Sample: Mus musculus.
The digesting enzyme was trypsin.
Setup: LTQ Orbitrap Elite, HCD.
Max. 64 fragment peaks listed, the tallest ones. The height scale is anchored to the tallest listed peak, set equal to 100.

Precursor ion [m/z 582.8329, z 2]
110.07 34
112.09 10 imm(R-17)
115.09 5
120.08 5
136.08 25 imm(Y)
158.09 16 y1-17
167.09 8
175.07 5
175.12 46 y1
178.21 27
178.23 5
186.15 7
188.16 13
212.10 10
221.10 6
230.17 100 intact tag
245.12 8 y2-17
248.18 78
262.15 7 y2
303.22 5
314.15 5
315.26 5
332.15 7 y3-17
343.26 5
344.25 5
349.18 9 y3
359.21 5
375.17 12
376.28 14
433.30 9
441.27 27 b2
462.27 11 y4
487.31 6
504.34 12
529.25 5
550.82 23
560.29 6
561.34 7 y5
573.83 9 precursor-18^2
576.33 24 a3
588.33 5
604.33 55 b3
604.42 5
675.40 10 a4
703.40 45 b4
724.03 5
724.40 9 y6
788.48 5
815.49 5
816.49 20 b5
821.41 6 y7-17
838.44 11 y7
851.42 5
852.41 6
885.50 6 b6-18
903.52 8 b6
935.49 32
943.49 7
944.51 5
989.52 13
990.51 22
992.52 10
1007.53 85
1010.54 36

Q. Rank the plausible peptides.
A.
  [TMT6plex]-PNYVLSSR - 99%

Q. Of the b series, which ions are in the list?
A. b2, b3, b4, b5 and b6.

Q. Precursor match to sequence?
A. Theoretical m/z = 582.8324, thus error = +0.9 ppm.

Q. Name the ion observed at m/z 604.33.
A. The peak at m/z 604.33 is the ion b3, which here means the first 3 residues (PNY), charge 1+.